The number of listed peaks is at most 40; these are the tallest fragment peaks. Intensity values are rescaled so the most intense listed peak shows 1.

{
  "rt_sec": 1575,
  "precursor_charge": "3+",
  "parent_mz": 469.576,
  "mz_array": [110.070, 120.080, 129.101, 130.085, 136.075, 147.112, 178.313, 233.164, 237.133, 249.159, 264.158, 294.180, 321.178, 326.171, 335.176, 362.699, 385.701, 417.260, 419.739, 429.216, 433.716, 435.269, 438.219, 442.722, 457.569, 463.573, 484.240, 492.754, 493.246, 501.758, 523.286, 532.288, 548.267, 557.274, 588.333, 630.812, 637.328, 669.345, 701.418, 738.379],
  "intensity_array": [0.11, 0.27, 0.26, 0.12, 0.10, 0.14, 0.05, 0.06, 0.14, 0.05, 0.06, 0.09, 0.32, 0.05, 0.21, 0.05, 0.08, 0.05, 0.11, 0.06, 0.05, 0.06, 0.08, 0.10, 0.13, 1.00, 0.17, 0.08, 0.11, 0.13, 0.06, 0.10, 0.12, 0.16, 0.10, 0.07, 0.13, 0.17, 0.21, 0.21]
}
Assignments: 110.070: immonium H | 120.080: immonium F | 129.101: y1-H2O | 130.085: y1-NH3 | 147.112: y1 | 233.164: a2 | 294.180: y2 | 326.171: b5-H2O(2+) | 335.176: b5(2+) | 385.701: b6(2+) | 417.260: b3 | 429.216: y7-H2O(2+) | 433.716: b7-H2O(2+) | 438.219: y7(2+) | 442.722: b7(2+) | 463.573: parent-H2O(3+) | 484.240: b8-H2O(2+) | 493.246: b8(2+) | 523.286: y4 | 532.288: b4 | 548.267: b9-H2O(2+) | 557.274: b9(2+) | 630.812: b10(2+) | 637.328: y5 | 669.345: b5 | 738.379: y6
Assignment: FLRDHTNTQFK
Match probability: 99%
Modified residues: none
Formula: C63H95N19O18
Explained intensity: 72%
Precursor neutral mass: 1405.706 Da

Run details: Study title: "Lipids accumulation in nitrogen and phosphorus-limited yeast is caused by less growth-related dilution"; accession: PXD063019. Organisms in this study: Yarrowia lipolytica and Rhodotorula toruloides. Sample details: strain: IFO0880; material: cells; method: label-free data-dependent acquisition, Orbitrap Fusion Lumos. Proteolytic enzyme: trypsin. Ions fragmented via HCD.